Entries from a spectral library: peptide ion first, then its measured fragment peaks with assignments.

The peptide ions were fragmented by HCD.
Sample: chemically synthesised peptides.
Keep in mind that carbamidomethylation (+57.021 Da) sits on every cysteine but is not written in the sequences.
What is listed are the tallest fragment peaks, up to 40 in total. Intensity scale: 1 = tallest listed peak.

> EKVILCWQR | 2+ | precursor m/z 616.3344
peak 129.1022 I=0.49
peak 175.1185 I=0.14 <y1>
peak 178.2135 I=0.04
peak 185.1649 I=0.05 <internal VI-CO>
peak 200.1385 I=0.04
peak 201.0860 I=0.09
peak 213.1598 I=0.05 <internal VI>
peak 222.1236 I=0.09
peak 228.1342 I=0.16
peak 240.1338 I=0.67 <b2-H2O>
peak 256.1660 I=0.07
peak 258.1439 I=0.21 <b2>
peak 303.1734 I=0.06 <y2>
peak 314.1699 I=0.06
peak 321.1921 I=0.09
peak 339.2020 I=0.21 <b3-H2O>
peak 353.2170 I=0.06
peak 357.2134 I=0.43 <b3>
peak 369.2497 I=0.04
peak 383.1923 I=0.04
peak 424.2925 I=0.07
peak 428.2148 I=0.13
peak 452.2887 I=0.12 <b4-H2O>
peak 470.3000 I=0.07 <b4>
peak 472.2340 I=0.04 <y3-NH3>
peak 489.2578 I=0.13 <y3>
peak 496.2771 I=0.06
peak 537.3753 I=0.04
peak 541.2964 I=0.08
peak 551.8115 I=0.09 <y8++>
peak 588.3193 I=0.11
peak 607.3278 I=0.09 <precursor-H2O++>
peak 649.2862 I=0.53 <y4>
peak 762.3709 I=0.87 <y5>
peak 832.4434 I=0.07
peak 875.4549 I=1.00 <y6>
peak 931.3936 I=0.05
peak 947.3941 I=0.04
peak 961.4908 I=0.06
peak 974.5239 I=0.81 <y7>
Confidence: 0.99

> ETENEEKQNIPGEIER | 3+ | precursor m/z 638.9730
peak 129.1026 I=0.01
peak 213.0873 I=0.02 <b2-H2O>
peak 231.0977 I=0.02 <b2>
peak 342.1300 I=0.01 <b3-H2O>
peak 350.6848 I=0.37 <y6++>
peak 407.2267 I=0.01 <y7++>
peak 484.2891 I=0.03 <internal KQNI>
peak 520.2181 I=0.02
peak 529.2267 I=0.01
peak 534.2189 I=0.03
peak 537.7372 I=0.02
peak 538.2518 I=0.03
peak 542.7314 I=0.07 <b9-H2O++>
peak 543.2258 I=0.06 <b9-NH3++>
peak 551.7363 I=0.17 <b9++>
peak 576.7625 I=0.03
peak 585.2109 I=0.01 <b5-H2O>
peak 585.7690 I=0.04
peak 590.7628 I=0.02
peak 594.2805 I=0.08
peak 599.2729 I=0.07 <b10-H2O++>
peak 603.3151 I=0.05 <y5>
peak 608.2781 I=0.10 <b10++>
peak 629.2958 I=0.01
peak 633.2920 I=0.02 <precursor-NH3+++>
peak 656.8506 I=0.02 <y11++>
peak 700.3625 I=1.00 <y6>
peak 714.2512 I=0.01 <b6-H2O>
peak 721.3672 I=0.01 <y12++>
peak 732.2658 I=0.02 <b6>
peak 778.3881 I=0.03 <y13++>
peak 842.9118 I=0.05 <y14++>
peak 970.4117 I=0.03 <b8-H2O>
peak 988.4196 I=0.02 <b8>
peak 1067.4226 I=0.02
peak 1084.4553 I=0.10 <b9-H2O>
peak 1102.4639 I=0.10 <b9>
peak 1197.5416 I=0.03 <b10-H2O>
peak 1198.5304 I=0.02 <b10-NH3>
peak 1215.5503 I=0.06 <b10>
Confidence: 0.99

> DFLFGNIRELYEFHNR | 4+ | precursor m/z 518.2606
peak 120.0809 I=0.21 <immonium F>
peak 185.1649 I=0.05
peak 213.1592 I=0.04
peak 233.1646 I=0.18 <internal FL-CO>
peak 235.1076 I=0.76 <a2>
peak 261.1592 I=0.08 <internal FL>
peak 263.1025 I=0.31 <b2>
peak 287.1479 I=0.06 <y4++>
peak 369.7381 I=0.05
peak 376.1865 I=0.05 <b3>
peak 393.2473 I=0.07
peak 393.7490 I=0.09
peak 426.2181 I=0.06 <y3>
peak 460.9448 I=0.04
peak 473.9562 I=0.11
peak 474.3046 I=0.10
peak 479.6258 I=0.04
peak 479.9586 I=0.41
peak 482.7860 I=0.04
peak 511.6506 I=0.16
peak 516.5956 I=0.28 <y12+++>
peak 565.6180 I=1.00 <y13+++>
peak 573.2899 I=0.08 <y4>
peak 597.9709 I=0.04
peak 598.3727 I=0.05
peak 603.3127 I=0.71
peak 613.3934 I=0.10
peak 670.9079 I=0.21
peak 689.4366 I=0.04
peak 702.3320 I=0.07 <y5>
peak 719.4343 I=0.52
peak 745.8798 I=0.06 <y11++>
peak 765.4593 I=0.04
peak 766.4636 I=0.05
peak 774.3893 I=0.55 <y12++>
peak 786.4934 I=0.06
peak 821.4924 I=0.04
peak 822.4999 I=0.08
peak 847.9233 I=0.23 <y13++>
peak 865.3934 I=0.05 <y6>
Confidence: 0.99

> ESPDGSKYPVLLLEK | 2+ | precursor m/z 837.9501
peak 129.1023 I=0.35 <y1-H2O>
peak 130.0863 I=0.13 <y1-NH3>
peak 147.1127 I=0.32 <y1>
peak 189.0869 I=0.10 <a2>
peak 199.0710 I=0.08 <b2-H2O>
peak 213.0866 I=0.21 <internal PD>
peak 227.1759 I=0.10 <internal LL>
peak 240.1342 I=0.12
peak 258.1447 I=0.33 <y2-H2O>
peak 270.1082 I=0.10 <internal PDG>
peak 276.1550 I=0.36 <y2>
peak 310.2116 I=0.11 <internal PVL>
peak 357.1398 I=0.14 <internal SPDG>
peak 372.2610 I=0.12
peak 389.2388 I=0.38 <y3>
peak 423.2955 I=0.14 <internal PVLL>
peak 479.2543 I=0.10
peak 485.2350 I=0.21 <internal PDGSK>
peak 502.3235 I=0.27 <y4>
peak 535.7964 I=0.12
peak 587.2885 I=0.08 <b11++>
peak 615.4072 I=0.17 <y5>
peak 623.8741 I=0.18 <y11++>
peak 630.2848 I=0.11
peak 648.2979 I=0.13 <internal PDGSKY>
peak 720.9091 I=0.11 <y13-H2O++>
peak 729.9128 I=1.00 <y13++>
peak 773.4298 I=0.22 <y14++>
peak 811.5284 I=0.70 <y7>
peak 828.9453 I=0.40 <precursor-H2O++>
peak 846.3619 I=0.22 <b8-H2O>
peak 864.3721 I=0.17 <b8>
peak 957.4994 I=0.13
peak 974.5916 I=0.41 <y8>
peak 1060.4918 I=0.09 <b10>
peak 1070.5858 I=0.13
peak 1102.6847 I=0.13 <y9>
peak 1173.5813 I=0.13 <b11>
peak 1246.7333 I=0.13 <y11>
peak 1286.6498 I=0.09 <b12>
Confidence: 0.99